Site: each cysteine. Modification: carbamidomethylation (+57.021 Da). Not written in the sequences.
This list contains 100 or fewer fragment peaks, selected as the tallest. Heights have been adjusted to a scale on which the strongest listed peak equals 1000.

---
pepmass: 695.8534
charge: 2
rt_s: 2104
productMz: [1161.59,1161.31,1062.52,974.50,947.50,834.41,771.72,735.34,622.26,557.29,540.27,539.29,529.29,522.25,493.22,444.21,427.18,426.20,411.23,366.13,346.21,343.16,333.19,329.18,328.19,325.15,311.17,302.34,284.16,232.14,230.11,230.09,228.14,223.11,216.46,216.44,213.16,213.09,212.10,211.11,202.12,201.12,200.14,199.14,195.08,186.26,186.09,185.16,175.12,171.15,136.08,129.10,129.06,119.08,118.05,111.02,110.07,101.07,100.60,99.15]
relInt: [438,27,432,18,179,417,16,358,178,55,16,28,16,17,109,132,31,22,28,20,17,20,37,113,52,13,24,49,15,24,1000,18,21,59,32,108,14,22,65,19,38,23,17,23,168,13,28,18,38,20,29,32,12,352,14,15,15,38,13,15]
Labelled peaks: Q immonium = 101.07 | y1 = 175.12 | internal IV-CO = 185.16 | internal QV-CO = 200.14 | a2 = 202.12 | b2-H2O = 212.10 | b2-NH3 = 213.09 | internal IV = 213.16 | internal QV = 228.14 | b2 = 230.11 | y2 = 232.14 | b3-H2O = 311.17 | internal VDI = 328.19 | b3 = 329.18 | y3 = 333.19 | internal QVD = 343.16 | b4-H2O = 426.20 | b4-NH3 = 427.18 | b4 = 444.21 | y4 = 493.22 | b5-H2O = 539.29 | b5-NH3 = 540.27 | b5 = 557.29 | y5 = 622.26 | y6 = 735.34 | y7 = 834.41 | y8 = 947.50 | y9 = 1062.52 | y10 = 1161.59
Call: TQVDIVLECTGR (confidence 99%)
Modified residues: only the fixed ones
Elemental formula: C57H99N17O21S
Monoisotopic mass: 1389.6922 Da
Precursor error: +0.0 ppm
Intensity explained: 76%
Bond coverage: 10 of 11
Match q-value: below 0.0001
Neutral mass: 1389.692 Da
Stretches of unproven order: T1-Q2

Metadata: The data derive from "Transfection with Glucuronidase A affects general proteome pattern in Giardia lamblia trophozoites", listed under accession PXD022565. Sample: Giardia duodenalis assemblage B. Experimental condition: strain: WBC6; material: trophozoites; genotype: wild type (untransfected); medium: modified TYI-S-33. Protein digestion was performed with trypsin. Instrument: Q Exactive HF; fragmentation: HCD.